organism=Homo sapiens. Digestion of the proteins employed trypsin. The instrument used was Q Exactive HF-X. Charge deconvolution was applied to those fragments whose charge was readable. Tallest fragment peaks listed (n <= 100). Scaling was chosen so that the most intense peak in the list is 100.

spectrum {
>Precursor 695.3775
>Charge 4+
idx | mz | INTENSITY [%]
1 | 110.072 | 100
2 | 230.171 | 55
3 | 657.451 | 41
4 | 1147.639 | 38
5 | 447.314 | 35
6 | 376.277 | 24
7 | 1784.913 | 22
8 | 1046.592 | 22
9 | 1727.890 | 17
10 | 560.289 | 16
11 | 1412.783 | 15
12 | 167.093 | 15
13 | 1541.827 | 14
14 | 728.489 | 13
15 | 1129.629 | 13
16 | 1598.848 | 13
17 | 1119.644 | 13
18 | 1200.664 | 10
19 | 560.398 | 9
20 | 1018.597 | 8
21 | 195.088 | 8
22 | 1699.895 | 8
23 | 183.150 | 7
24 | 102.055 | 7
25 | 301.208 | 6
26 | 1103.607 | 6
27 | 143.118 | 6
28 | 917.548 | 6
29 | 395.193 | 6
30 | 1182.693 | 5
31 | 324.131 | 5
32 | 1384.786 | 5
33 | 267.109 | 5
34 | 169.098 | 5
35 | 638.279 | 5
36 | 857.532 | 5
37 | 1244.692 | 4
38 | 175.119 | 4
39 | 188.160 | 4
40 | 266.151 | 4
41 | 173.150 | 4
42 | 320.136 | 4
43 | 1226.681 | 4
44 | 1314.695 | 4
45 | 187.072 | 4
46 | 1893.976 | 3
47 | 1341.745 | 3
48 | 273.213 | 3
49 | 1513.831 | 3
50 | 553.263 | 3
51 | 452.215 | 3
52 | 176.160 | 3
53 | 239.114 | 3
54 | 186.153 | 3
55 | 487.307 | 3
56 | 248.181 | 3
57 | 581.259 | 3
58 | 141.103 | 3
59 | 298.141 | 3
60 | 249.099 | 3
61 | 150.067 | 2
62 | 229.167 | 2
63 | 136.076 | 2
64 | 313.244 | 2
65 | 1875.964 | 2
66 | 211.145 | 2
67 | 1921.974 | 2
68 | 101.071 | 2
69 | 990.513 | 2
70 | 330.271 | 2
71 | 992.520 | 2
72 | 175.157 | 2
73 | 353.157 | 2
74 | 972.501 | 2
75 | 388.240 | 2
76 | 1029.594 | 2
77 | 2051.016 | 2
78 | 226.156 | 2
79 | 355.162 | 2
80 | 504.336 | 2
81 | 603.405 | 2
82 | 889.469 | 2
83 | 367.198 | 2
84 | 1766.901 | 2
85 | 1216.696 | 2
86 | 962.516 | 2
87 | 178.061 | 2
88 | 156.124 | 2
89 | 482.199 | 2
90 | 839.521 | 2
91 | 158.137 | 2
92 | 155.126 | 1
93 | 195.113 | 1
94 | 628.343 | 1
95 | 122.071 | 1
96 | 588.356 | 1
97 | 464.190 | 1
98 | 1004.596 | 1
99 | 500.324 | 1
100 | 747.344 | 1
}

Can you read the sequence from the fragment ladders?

The neutral mass is 2777.481 Da for the 4+ precursor at m/z 695.3775.

y series, reading in from the C-terminus, initial value water plus a proton (19.018):
y1 376.277: +357.259 = K(+229.16)
y2 447.314: +71.037 = A
y3 560.398: +113.084 = L/I
y4 657.451: +97.053 = P
y5 728.489: +71.038 = A
y6 857.532: +129.043 = E
Taking the last y ion from MH+ leaves 1920.96 = an unread stretch

From the N-terminus, the b series, with one proton (1.007) as its origin:
b1 301.208: +300.201 = A with the terminal +229.16
b2 388.240: +87.032 = S
b4 560.289: +172.049 = perhaps D + G (order unknown)
b5 917.548: +357.259 = K(+229.16)
b6 1046.592: +129.044 = E
b7 1147.639: +101.047 = T
b8 1244.692: +97.053 = P
b9 1341.745: +97.053 = P
b10 1412.783: +71.038 = A
b11 1541.827: +129.044 = E
b12 1598.848: +57.021 = G
b13 1727.890: +129.042 = E
b14 1784.913: +57.023 = G
b15 1921.974: +137.061 = H
b16 2051.016: +129.042 = E

Reading, N- to C-terminus: (tmt)-AS<gap 172.049>K(tmt)ETPPAEGEGHEAPLAK(tmt) (unresolved stretches are given as masses). Each L may be isoleucine.

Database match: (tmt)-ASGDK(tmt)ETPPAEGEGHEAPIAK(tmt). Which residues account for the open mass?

- GD: calculated 172.048, observed 172.049
Calculated mass 2777.480 Da; observed 2777.481 Da.

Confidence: almost certain, 99%
Identified fragments: 110.072 imm H, 230.171 intact tag, 657.451 y(4), 1147.639 b(7), 447.314 y(2), 376.277 y(1), 1784.913 b(14), 1046.592 b(6), 1727.890 b(13), 560.289 b(4), 1412.783 b(10), 167.093 int. GH-CO, 1541.827 b(11), 728.489 y(5), 1129.629 b(7)-H2O, 1598.848 b(12), 1119.644 a(7), 560.398 y(3), 1018.597 a(6), 195.088 int. GH, 1699.895 a(13), 183.150 int. PI-CO, 102.055 imm E, 301.208 b(1), 917.548 b(5), 395.193 int. PPAE, 324.131 int. EGH, 1384.786 a(10), 267.109 int. HE, 169.098 int. PA, 857.532 y(6), 1244.692 b(8), 266.151 int. PPA, 1226.681 b(8)-H2O, 187.072 int. EG, 1893.976 a(15), 1341.745 b(9), 273.213 a(1), 1513.831 a(11), 452.215 int. PPAEG, 239.114 int. HE-CO, 487.307 int. K(tmt)E, 581.259 int. PPAEGE, 141.103 int. PA-CO, 298.141 int. PAE, 249.099 int. HE-H2O, 211.145 int. PI, 1921.974 b(15), 388.240 b(2), 2051.016 b(16), 355.162 int. PAEG, 367.198 int. TPPA, 1766.901 b(14)-H2O, 1216.696 a(8), 839.521 y(6)-H2O, 195.113 int. PP, 588.356 int. K(tmt)ET